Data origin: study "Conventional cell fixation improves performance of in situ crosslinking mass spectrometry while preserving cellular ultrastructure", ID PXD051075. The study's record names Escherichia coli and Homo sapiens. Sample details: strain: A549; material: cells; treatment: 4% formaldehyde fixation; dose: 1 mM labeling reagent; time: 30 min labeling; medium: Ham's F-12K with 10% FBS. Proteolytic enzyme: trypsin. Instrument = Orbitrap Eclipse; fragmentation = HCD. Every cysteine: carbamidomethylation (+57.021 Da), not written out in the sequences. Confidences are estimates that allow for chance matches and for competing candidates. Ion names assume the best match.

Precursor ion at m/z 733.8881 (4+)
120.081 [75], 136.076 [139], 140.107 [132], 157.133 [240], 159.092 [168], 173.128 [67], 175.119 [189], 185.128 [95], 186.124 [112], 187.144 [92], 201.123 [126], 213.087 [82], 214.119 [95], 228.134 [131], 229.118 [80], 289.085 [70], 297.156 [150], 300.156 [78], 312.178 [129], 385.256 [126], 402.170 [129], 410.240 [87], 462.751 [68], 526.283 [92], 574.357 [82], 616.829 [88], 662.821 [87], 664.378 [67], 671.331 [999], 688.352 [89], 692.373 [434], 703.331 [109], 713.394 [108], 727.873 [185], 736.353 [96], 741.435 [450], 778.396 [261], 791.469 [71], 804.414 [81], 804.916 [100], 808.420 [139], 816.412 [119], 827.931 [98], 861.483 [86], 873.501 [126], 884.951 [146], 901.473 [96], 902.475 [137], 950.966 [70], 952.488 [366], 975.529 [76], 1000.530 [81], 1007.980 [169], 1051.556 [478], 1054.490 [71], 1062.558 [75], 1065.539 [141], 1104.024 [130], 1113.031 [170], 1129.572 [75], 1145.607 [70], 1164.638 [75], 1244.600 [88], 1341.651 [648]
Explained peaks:
y(1)+ +R	175.119
y(2)+ +H	312.178
y(5)+ +NYV	688.352
y(6)+ +Q	816.412
y(7)+ +K[Propionyl]	1000.530
y(8)+ +E	1129.572
y(9)+ +D	1244.600
y(10)+ +P	1341.651
y(10)++	671.331
y(11)++ +L	727.873
y(12)++ +T	778.396
y(13)++ +V	827.931
y(14)++ +N	884.951
b(6)++	297.156
b(7)+ +V	692.373
b(9)+ +PY	952.488
b(10)+ +V	1051.556
b(10)++	526.283
b(11)+ +I	1164.638
y(10)-NH3++	662.821
a(7)+	664.378
int(VT-CO)	173.128
int(NV-CO)	186.124
int(VT)	201.123
int(PD)	213.087
int(NV)	214.119
int(IN)	228.134
int(ID)	229.118
Imm-Y	136.076
Best match: GIDIHGVPYVINVTLPDEK[Propionyl]QNYVHR - highly likely, 90%
Modified residues: propionylation on K19
Calculated mass: 2931.5243 Da
Precursor error: -0.3 ppm
Share of listed intensity explained: 58%
Backbone bonds with an ion: 16 of 24
Protein match: ATP-dependent RNA helicase DDX1 (DDX1, Q92499)
Organism: Homo sapiens